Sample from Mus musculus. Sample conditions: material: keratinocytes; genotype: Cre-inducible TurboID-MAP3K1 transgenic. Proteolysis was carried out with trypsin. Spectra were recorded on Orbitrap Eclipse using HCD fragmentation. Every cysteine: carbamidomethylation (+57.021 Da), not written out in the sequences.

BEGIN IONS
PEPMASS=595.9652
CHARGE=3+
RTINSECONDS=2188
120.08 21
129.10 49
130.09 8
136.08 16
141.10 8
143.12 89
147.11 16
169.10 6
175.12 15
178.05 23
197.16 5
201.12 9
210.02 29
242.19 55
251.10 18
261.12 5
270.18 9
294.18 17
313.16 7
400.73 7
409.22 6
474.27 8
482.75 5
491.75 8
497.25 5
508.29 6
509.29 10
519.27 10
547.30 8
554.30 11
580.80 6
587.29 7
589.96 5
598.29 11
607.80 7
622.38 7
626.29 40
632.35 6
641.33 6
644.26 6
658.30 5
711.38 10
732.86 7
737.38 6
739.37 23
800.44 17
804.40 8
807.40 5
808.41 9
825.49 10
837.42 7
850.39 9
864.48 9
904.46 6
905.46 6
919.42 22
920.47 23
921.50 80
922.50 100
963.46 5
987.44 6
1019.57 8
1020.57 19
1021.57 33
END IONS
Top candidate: [Formyl]-QRPSEIKDYSPYFK
Estimated confidence: 85%
Not ruled out: none of these, 15%
Molecular formula: C82H120N20O25
Intensity explained: 30%
Backbone bonds with an ion: 10 of 13
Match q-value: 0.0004
Taxon: Homo sapiens
Neutral mass: 1784.874 Da
Order taken from the database: Q1-R2, P3-S4, P11-Y12
Peaks accounted for: 129.10 y1-H2O, 626.29 b5, 739.37 b6, 919.42 y7, 120.08 imm(F), 294.18 y2, 136.08 imm(Y), 147.11 y1, 598.29 a5, 554.30 y4, 711.38 a6, 491.75 b8^2, 130.09 y1-NH3, 804.40 y6, 313.16 b2, 607.80 b10-H2O^2, 641.33 y5, 580.80 y9^2, 737.38 y12^2, 589.96 prec-H2O^3, 482.75 b8-H2O^2, 497.25 b4